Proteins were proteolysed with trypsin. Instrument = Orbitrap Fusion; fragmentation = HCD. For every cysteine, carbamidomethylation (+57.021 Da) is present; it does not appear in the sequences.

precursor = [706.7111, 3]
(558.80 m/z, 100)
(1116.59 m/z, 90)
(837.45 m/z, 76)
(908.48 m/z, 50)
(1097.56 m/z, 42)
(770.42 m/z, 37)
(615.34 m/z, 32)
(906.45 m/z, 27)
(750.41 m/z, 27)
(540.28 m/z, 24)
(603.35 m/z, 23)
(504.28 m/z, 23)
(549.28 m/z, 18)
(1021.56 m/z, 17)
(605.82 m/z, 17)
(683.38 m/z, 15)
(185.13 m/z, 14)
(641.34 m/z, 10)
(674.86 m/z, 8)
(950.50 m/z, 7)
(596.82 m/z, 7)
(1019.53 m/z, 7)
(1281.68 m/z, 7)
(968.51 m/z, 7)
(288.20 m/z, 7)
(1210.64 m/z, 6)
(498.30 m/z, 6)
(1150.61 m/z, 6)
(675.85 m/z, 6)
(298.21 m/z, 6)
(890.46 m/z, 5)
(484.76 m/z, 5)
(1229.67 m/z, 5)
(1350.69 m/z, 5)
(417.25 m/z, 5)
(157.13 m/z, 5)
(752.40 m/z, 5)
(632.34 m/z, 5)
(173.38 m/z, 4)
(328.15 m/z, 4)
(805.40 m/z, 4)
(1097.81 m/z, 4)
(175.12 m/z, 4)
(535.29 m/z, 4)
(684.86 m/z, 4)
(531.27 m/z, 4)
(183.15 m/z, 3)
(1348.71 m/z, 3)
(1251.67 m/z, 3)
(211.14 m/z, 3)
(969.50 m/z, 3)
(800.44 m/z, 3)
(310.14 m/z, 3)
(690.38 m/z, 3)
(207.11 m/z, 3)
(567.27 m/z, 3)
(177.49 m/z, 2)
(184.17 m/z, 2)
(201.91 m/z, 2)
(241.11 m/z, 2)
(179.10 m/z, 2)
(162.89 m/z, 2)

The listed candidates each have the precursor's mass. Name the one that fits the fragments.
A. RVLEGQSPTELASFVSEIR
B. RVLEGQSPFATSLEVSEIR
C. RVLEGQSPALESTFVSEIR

A, namely RVLEGQSPTELASFVSEIR. Counting the matched b and y ions gives 24 for A, 11 for B and 13 for C.

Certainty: 99%
Fragment matches: 175.12 [y1] | 288.20 [y2] | 310.14 [internal-PTE-H2O] | 328.15 [internal-PTE] | 417.25 [y3] | 484.76 [b9++] | 498.30 [b4] | 504.28 [y4] | 540.28 [b10-H2O++] | 549.28 [b10++] | 596.82 [b11-H2O++] | 603.35 [y5] | 605.82 [b11++] | 632.34 [b12-H2O++] | 641.34 [b12++] | 674.86 [y12++] | 675.85 [b13-H2O++] | 683.38 [b6] | 684.86 [b13++] | 750.41 [y6] | 752.40 [b7-H2O] | 770.42 [b7] | 837.45 [y7] | 908.48 [y8] | 950.50 [b9-H2O] | 968.51 [b9] | 1021.56 [y9] | 1097.56 [b10] | 1150.61 [y10] | 1210.64 [b11] | 1281.68 [b12] | 1348.71 [y12] | 1350.69 [b13-H2O]
Another precursor seems to contribute: ALLPITDSVLSER [z=2] - 185.13 [b2] | 298.21 [b3] | 690.38 [y6] | 906.45 [y8] | 1019.53 [y9] | 1116.59 [y10] | 1229.67 [y11]